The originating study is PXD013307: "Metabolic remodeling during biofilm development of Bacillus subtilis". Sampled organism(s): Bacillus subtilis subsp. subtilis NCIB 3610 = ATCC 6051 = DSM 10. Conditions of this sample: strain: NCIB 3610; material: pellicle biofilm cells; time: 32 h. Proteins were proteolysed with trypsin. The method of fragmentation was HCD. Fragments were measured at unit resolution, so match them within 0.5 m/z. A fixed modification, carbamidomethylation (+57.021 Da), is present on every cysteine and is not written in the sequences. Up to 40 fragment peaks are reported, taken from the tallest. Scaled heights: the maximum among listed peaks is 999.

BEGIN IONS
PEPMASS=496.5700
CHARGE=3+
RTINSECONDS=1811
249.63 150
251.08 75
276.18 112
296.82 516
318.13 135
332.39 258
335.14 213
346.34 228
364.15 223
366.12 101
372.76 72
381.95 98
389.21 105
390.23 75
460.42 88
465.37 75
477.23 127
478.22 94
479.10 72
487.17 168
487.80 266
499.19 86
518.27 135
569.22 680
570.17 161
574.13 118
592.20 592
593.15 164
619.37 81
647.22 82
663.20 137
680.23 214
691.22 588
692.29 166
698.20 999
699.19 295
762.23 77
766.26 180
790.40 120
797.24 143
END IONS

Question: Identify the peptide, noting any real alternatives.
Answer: {"PEHIDVVEAYCR": "near certain, 99%"}

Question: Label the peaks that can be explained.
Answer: [(249.63, "y3++"), (296.82, "b5++"), (318.13, "y2-NH3+"), (335.14, "y2+"), (346.34, "b6++"), (364.15, "b3+"), (460.42, "b8++"), (477.23, "b4+"), (569.22, "y4+"), (570.17, "y4+ isotope"), (592.20, "b5+"), (593.15, "b5+ isotope"), (680.23, "y5-H2O+"), (691.22, "b6+"), (692.29, "b6+ isotope"), (698.20, "y5+"), (699.19, "y5+ isotope"), (790.40, "b7+"), (797.24, "y6+")]

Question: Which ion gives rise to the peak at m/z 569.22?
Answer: m/z 569.22 = y4+; the last 4 residues (AYCR), charge 1+.

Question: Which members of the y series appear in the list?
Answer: y2, y3, y4, y5 and y6.